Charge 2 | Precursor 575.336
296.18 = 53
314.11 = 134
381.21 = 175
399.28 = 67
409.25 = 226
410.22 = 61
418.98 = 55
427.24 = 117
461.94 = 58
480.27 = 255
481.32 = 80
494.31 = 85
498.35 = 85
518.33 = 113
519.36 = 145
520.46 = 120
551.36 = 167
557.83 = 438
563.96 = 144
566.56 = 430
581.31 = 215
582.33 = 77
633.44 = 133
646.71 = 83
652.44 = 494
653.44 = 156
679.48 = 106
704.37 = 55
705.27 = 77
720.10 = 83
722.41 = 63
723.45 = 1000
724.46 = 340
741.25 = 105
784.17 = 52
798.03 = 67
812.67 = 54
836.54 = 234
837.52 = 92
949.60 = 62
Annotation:
- 296.18: b3-18
- 314.11: b3
- 399.28: a4
- 409.25: b4-18
- 410.22: b4-18 M+1
- 418.98: y8^2+
- 427.24: b4
- 480.27: b5-18
- 481.32: b5-18 M+1
- 494.31: y4
- 498.35: b5
- 551.36: b6-18
- 566.56: p-18^2+
- 581.31: y5
- 582.33: y5 M+1
- 652.44: y6
- 653.44: y6 M+1
- 705.27: y7-18
- 723.45: y7
- 724.46: y7 M+1
- 836.54: y8
- 837.52: y8 M+1
- 949.60: y9
Hits:
#1 EALIAASETLK[Label:2H(4)]	99%
PTMs: a SILAC label on K11
Elemental formula: C50H84[2H]4N12O18
Theoretical neutral mass: 1148.6591 Da
Share of listed intensity explained: 70%
Backbone bonds with an ion: 6 of 10
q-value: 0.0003
Protein match: Structural maintenance of chromosomes protein 4 (SMC4, Q9NTJ3)
Species: Homo sapiens
Neutral mass: 1148.657 Da
Order not fixed by the main ion series: E1-A2, E8-K11

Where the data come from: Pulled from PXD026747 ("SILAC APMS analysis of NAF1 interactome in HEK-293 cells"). Species sampled: Homo sapiens. Affinity purification of GFP-tagged H/ACA RNP proteins (NAF1, NHP2, GAR1) from inducible HEK293 cells with SILAC labelling against control cells without the tagged protein. The aim is to map the interactome and the assembly intermediates of box H/ACA RNPs. The sample: strain: Flp-In T-REx 293; material: cells; time: 3 h induction. Proteolysis: trypsin. The instrument was LTQ Orbitrap Elite. Fragment m/z values are accurate only to about 0.5.